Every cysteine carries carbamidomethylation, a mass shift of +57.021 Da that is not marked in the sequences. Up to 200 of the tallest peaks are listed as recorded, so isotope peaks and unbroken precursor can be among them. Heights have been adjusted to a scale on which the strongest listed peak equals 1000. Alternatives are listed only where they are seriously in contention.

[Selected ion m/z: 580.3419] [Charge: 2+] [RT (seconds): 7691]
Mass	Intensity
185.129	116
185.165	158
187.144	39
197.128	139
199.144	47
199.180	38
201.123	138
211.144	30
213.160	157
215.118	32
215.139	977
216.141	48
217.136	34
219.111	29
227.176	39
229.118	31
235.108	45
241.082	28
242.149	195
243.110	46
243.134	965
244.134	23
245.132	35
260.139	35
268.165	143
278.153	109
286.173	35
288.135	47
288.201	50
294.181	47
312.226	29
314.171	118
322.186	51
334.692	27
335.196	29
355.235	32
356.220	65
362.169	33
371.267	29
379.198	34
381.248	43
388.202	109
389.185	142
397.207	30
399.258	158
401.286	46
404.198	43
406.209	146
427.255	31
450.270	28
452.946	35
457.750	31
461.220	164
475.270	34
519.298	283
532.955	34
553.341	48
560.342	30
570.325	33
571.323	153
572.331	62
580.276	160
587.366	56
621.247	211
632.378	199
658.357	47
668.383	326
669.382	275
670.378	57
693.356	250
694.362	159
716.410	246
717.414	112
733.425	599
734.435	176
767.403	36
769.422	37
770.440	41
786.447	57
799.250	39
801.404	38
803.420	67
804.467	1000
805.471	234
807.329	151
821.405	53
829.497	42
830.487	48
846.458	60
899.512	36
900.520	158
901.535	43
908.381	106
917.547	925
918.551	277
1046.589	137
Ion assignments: 278.153 is y2 | 406.209 is y3 | 519.298 is y4 | 632.378 is y5 | 733.425 is y6 | 804.467 is y7 | 917.547 is y8 | 1046.589 is y9 | 243.134 is b2 | 356.220 is b3 | 427.255 is b4 | 388.202 is y3-H2O | 389.185 is y3-NH3 | 786.447 is y7-H2O | 900.520 is y8-NH3 | 450.270 is y8-H2O^2 | 215.139 is a2 | 399.258 is a4 | 185.129 is internal IA | 199.180 is internal LL-CO | 227.176 is internal LL | 242.149 is internal LQ | 268.165 is internal IAT-H2O | 286.173 is internal IAT | 314.171 is internal Q(deam)IA | 355.235 is internal LLQ | 216.141 is a2 iso1 | 734.435 is y6 iso1 | 805.471 is y7 iso1 | 918.551 is y8 iso1
Sequences that fit: {"LQ(deam)IATLLQMK": "99%"}
Formula: C52H94N12O15S
Theoretical neutral mass: 1158.6682 Da
Taxon: Homo sapiens

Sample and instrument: The analysed material came from Homo sapiens. Conditions of this sample: run type: fraction series; material: cell lysate tryptic digest; method: 2D SCX-RP UHPLC-MS/MS, long gradients; fraction: SCX 20 mM salt step. Cleavage enzyme: trypsin. Ions fragmented via HCD.